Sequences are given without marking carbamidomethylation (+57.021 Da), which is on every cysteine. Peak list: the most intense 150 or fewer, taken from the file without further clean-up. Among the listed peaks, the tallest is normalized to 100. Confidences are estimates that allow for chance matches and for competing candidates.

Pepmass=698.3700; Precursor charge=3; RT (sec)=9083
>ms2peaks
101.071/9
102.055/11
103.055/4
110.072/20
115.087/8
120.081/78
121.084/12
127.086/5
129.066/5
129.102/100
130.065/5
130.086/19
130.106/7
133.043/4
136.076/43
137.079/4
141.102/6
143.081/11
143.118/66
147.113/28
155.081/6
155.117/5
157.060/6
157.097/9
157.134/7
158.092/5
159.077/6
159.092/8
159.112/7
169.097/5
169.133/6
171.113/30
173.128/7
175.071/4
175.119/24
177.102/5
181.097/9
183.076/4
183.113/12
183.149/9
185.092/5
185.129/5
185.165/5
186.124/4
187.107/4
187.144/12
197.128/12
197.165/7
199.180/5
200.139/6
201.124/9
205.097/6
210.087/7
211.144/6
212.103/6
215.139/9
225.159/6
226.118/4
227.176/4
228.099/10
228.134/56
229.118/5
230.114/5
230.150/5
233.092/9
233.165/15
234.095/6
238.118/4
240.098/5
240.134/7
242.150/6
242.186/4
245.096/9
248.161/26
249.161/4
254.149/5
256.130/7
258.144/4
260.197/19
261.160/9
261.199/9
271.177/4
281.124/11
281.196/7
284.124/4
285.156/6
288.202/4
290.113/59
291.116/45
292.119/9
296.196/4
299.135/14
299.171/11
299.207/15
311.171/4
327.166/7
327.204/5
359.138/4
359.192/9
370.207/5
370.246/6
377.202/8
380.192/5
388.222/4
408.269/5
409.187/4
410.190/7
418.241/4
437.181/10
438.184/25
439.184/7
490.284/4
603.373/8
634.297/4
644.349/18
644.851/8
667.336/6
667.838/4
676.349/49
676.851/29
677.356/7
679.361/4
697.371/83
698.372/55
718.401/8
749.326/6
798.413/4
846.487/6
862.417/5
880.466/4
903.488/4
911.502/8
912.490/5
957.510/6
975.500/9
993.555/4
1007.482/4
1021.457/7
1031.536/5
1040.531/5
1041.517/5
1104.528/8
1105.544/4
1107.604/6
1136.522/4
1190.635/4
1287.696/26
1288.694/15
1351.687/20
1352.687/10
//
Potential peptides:
1. GIGVAASSVPM(+15.99)NFKDLIETK - 0.99
Mods: oxidation on M11
Formula: C92H153N23O30S
Error: +0.3 ppm
Bonds covered: 14 of 19
Organism: Homo sapiens
Residues the ladder does not order: A5-V9, P10-M11
Peaks accounted for: 129.102 is y1-H2O; 120.081 is Imm-F; 143.118 is a2; 228.134 is b3; 698.372 is prec 3+; 676.349 is y11 2+; 171.113 is b2; 676.851 is y11 2+ 13C; 147.113 is y1; 248.161 is y2; 1287.696 is y11-CH4SO; 1351.687 is y11; 130.086 is y1-NH3; 644.349 is y11-CH4SO 2+; 299.207 is a4; 1288.694 is y11-CH4SO 13C; 121.084 is Imm-F 13C; 299.171 is internal-GVAA; 102.055 is Imm-E; 1352.687 is y11 13C; 359.192 is y3-H2O; 377.202 is y3; 718.401 is y6; 603.373 is y5; 644.851 is y11-CH4SO 2+ 13C; 677.356 is y11 2+ 13C2; 130.106 is y1-H2O 13C; 242.150 is internal-VAA; 846.487 is y7; 1107.604 is y9; 749.326 is internal-PM(+15.99)NFKD; 200.139 is a3; 212.103 is internal-AAS-H2O; 230.114 is internal-AAS; 230.150 is y2-H2O; 327.204 is b4; 679.361 is y19 3+; 993.555 is y8; 359.138 is internal-PM(+15.99)N; 490.284 is y4; 1190.635 is y10-CH4SO; 634.297 is internal-PM(+15.99)NFK

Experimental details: Source species: Homo sapiens. Experimental condition: strain: HUVEC (primary human umbilical vein endothelial cells); material: endothelial cells; treatment: interleukin 1-beta; extract: nuclear protein fraction; method: label-free DDA, Q Exactive. For digestion, trypsin was used. Fragmentation was done with HCD.